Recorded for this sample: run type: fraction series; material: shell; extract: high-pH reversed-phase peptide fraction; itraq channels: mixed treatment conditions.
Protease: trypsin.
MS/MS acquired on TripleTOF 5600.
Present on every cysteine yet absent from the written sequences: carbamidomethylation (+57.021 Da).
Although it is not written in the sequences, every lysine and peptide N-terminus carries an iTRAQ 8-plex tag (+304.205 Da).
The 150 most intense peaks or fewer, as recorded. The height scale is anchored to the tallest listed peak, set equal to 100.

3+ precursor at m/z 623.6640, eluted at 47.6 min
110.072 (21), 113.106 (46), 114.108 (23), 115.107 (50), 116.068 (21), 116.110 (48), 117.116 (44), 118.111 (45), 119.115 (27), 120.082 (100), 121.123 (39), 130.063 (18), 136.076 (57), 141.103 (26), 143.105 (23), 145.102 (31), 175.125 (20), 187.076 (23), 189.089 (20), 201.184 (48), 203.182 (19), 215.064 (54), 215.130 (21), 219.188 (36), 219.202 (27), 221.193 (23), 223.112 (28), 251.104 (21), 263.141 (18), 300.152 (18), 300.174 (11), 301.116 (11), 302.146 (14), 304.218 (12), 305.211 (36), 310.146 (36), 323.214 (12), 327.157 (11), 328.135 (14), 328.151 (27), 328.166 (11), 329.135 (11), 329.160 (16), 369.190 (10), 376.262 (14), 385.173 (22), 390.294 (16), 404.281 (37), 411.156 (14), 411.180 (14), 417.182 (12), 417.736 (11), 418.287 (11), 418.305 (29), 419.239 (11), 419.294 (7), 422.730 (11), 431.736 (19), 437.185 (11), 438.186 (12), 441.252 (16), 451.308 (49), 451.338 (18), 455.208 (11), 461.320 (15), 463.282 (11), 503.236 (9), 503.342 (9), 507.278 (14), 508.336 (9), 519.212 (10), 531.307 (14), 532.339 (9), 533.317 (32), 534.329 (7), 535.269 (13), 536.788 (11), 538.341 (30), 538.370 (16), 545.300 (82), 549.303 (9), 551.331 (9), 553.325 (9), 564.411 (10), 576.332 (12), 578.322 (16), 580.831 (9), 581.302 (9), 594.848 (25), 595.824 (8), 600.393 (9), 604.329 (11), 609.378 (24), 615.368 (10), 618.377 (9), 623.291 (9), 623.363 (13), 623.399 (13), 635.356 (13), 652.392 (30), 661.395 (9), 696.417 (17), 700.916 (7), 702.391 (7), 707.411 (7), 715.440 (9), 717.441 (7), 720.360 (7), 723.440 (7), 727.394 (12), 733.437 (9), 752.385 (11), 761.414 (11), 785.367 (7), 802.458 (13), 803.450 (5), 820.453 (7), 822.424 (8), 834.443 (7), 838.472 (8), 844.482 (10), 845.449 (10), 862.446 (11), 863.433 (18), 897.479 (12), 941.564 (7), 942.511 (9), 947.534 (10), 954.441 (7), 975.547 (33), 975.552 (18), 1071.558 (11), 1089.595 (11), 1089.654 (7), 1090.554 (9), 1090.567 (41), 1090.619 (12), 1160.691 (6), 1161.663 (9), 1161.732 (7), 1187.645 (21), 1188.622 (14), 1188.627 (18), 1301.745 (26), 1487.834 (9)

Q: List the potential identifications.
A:
* RDGQTLNVLVTYDA [95%]

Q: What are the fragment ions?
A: 461.320 [b1] | 576.332 [b2] | 761.414 [b4] | 431.736 [b5++] | 975.552 [b6] | 1089.595 [b7] | 545.300 [b7++] | 1301.745 [b9] | 700.916 [b10++] | 1090.567 [y10-H2O] | 845.449 [b5-NH3] | 422.730 [b5-H2O++] | 536.788 [b7-NH3++] | 136.076 [imm. Y] | 305.211 [cleaved tag] | 113.106 [reporter] | 114.108 [reporter] | 115.107 [reporter] | 116.110 [reporter] | 117.116 [reporter] | 118.111 [reporter] | 119.115 [reporter] | 121.123 [reporter]

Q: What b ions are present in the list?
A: b1, b2, b4, b5, b6, b7, b9 and b10.